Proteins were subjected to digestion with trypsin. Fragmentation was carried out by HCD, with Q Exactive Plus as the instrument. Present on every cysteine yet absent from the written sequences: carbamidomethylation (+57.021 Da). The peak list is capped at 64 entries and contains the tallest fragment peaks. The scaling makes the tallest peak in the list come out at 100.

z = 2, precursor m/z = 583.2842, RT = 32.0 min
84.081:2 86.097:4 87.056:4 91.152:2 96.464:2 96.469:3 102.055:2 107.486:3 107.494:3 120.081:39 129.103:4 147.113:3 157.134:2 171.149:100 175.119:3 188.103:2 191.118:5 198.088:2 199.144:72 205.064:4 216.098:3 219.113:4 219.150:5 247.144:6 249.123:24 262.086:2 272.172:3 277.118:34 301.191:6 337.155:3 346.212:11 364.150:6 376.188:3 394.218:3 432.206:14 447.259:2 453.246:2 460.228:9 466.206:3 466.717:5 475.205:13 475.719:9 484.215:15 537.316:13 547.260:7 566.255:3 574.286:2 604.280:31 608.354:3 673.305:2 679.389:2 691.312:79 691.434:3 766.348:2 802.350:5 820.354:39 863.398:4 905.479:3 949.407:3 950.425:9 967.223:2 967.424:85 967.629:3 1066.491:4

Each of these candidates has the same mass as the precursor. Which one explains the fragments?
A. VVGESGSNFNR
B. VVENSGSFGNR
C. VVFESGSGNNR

Answer: C
Counting the matched b and y ions gives 5 for A, 6 for B and 11 for C.

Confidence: 99%
Assignments:
imm N 87.056
imm E 102.055
imm F 120.081
a2 171.149
y1 175.119
b2 199.144
internal-VF-CO 219.150
internal-VF 247.144
internal-FE-CO 249.123
internal-FE 277.118
y7-H2O^2 337.155
b3 346.212
internal-FES 364.150
internal-VFE 376.188
y4 460.228
y9-H2O^2 475.205
y9^2 484.215
y5 547.260
y6 604.280
y7-H2O 673.305
y7 691.312
y8-H2O 802.350
y8 820.354
y9-H2O 949.407
y9 967.424
y10 1066.491